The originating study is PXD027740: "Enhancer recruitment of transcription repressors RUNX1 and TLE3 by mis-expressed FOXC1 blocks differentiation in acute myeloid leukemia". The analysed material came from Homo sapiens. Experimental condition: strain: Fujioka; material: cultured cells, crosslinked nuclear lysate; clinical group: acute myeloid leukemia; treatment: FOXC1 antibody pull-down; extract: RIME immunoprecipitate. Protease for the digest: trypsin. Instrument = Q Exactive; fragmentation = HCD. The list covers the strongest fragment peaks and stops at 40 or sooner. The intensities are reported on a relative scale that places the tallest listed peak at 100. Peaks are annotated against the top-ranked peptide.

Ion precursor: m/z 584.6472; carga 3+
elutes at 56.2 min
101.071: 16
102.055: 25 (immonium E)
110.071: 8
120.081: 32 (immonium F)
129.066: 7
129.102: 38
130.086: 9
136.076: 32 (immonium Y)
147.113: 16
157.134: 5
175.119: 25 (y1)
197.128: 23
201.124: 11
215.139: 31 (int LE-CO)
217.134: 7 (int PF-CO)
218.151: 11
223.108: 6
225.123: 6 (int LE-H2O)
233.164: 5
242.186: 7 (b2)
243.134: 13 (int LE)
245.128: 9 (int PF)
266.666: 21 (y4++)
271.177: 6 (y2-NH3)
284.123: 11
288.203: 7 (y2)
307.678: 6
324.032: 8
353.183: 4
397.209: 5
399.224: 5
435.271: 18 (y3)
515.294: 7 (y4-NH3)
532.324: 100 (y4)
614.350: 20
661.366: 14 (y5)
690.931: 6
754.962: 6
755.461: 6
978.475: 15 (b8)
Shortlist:
1. LKLEESYDLEPFLR | very high
PTMs: none
Elemental formula: C81H126N18O25
Share of listed intensity explained: 62%
Bonds covered: 7 of 13
Protein: Serpin B8 (SERPINB8, P50452)
Residues: 271-284
Species: Homo sapiens
Neutral mass: 1750.920 Da
Residues whose order the peaks leave open: L1-K2, L3-D8